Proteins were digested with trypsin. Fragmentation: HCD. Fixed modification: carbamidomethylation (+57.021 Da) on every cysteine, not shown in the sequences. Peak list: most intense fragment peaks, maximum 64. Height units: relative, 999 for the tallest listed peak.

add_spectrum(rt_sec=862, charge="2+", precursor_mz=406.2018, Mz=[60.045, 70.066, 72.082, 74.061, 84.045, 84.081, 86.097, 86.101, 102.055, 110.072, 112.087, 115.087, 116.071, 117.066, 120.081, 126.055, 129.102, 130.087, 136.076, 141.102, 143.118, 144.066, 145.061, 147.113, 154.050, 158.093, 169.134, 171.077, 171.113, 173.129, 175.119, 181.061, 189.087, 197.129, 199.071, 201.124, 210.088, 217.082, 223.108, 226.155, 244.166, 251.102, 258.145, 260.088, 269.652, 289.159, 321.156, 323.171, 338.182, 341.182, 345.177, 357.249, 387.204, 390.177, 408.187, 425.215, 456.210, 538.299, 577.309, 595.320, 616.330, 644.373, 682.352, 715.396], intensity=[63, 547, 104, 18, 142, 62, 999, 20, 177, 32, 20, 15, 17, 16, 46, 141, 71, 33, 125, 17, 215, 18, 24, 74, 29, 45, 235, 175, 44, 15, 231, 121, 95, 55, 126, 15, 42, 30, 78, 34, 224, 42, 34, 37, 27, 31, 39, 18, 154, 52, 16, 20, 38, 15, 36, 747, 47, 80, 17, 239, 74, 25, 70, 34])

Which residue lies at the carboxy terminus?
Residue: arginine (R).

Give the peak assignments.
86.097,L/I immonium
425.215,y3
595.320,y5
175.119,y1
143.118,internal GL-28
102.055,a1
338.182,y2
84.045,E-18 immonium
199.071,b2-18
136.076,Y immonium
189.087,a2
538.299,y4
223.108,internal SY-28
682.352,y6
60.045,S immonium
456.210,b5-18
158.093,y1-17
171.113,internal GL
251.102,internal SY
321.156,y2-17
408.187,y3-17
258.145,internal SGL
289.159,y5-18^2
217.082,b2
269.652,y4^2
145.061,internal SG
112.087,R-17 immonium
577.309,y5-18
117.066,internal SG-28
345.177,internal SGLS
201.124,internal LS
173.129,internal LS-28

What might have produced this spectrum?
ESGLSYR - 99%

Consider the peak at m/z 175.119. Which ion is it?
The peak at m/z 175.119 is the ion y1, which here means the last residue (R), charge 1+.

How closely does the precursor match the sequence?
Calculation gives m/z 406.2009, hence an error of +2.3 ppm.

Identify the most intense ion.
That peak, m/z 86.097, is L/I immonium: the immonium ion of leucine or isoleucine.

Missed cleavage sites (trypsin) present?
It has none.